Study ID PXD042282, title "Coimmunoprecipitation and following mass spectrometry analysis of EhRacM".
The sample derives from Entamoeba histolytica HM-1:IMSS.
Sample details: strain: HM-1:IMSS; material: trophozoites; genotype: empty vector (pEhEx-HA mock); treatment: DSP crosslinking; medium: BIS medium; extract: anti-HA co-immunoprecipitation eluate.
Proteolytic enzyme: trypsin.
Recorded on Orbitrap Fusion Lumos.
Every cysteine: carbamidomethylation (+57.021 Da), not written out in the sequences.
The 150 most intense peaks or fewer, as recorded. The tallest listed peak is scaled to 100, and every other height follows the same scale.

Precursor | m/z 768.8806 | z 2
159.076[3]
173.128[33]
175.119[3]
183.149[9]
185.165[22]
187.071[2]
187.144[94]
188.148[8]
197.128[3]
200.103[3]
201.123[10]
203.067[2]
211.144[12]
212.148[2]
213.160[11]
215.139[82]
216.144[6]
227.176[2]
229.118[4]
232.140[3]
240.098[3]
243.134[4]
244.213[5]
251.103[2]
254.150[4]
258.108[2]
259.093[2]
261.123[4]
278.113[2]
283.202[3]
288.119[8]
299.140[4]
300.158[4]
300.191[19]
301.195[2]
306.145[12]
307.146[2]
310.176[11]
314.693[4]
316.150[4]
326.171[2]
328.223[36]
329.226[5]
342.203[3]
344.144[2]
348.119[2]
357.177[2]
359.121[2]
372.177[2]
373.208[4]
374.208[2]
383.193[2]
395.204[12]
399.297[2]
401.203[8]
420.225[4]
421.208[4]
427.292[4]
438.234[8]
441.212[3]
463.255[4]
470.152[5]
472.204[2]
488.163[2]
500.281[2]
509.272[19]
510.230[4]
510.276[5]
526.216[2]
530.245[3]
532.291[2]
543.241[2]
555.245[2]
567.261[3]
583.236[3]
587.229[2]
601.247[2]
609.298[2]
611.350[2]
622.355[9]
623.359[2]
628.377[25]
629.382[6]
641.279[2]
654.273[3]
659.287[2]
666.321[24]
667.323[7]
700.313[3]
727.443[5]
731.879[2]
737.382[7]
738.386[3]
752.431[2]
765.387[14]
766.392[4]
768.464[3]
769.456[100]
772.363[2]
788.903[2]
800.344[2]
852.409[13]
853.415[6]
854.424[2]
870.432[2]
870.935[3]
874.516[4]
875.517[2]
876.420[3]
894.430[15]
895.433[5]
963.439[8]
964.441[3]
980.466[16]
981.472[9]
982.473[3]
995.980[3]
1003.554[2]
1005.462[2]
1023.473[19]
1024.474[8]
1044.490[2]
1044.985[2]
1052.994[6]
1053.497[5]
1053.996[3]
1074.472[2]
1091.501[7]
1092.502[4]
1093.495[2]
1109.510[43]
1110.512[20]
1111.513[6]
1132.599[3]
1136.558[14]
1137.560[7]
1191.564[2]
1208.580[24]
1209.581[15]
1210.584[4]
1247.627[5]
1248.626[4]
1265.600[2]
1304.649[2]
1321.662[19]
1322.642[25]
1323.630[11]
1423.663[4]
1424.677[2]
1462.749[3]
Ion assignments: y1 at 175.119, a2 at 187.144, a2 isotope at 188.148, b2-H2O at 197.128, b2 at 215.139, b2 isotope at 216.144, y2 at 232.140, b3-H2O at 254.150, internal TGE at 288.119, internal GEL at 300.158, internal ELE at 372.177, a4 at 373.208, a4 isotope at 374.208, y7++ at 383.193, y3 at 395.204, b4 at 401.203, y4 at 510.230, y5 at 609.298, y6 at 666.321, y6 isotope at 667.323, y7 at 765.387, y7 isotope at 766.392, y8-H2O at 876.420, y8 at 894.430, y8 isotope at 895.433, y9-H2O at 1005.462, y9 at 1023.473, y9 isotope at 1024.474, y10 at 1136.558, y10 isotope at 1137.560, y11 at 1265.600, y13 at 1423.663, y13 isotope at 1424.677
Likeliest peptide: ITGELEEVGVDYGR (confident)
Mass error: -0.1 ppm
Intensity explained: 32%
Backbone bonds with an ion: 13 of 13
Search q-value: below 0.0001
Protein match: AVL9/DENND6 domain-containing protein (EHI_078290, C4M548)
Measured neutral mass: 1535.747 Da
Likely co-fragmented peptide: TILVEQDDIAQYK, 2+, precursor 768.40. Ions: y2 at 310.176, b3 at 328.223, b4 at 427.292, y3 at 438.234, y4 at 509.272, y5 at 622.355, y6 at 737.382, y7 at 852.409, y8 at 980.466, y9 at 1109.510, y10 at 1208.580, y11 at 1321.662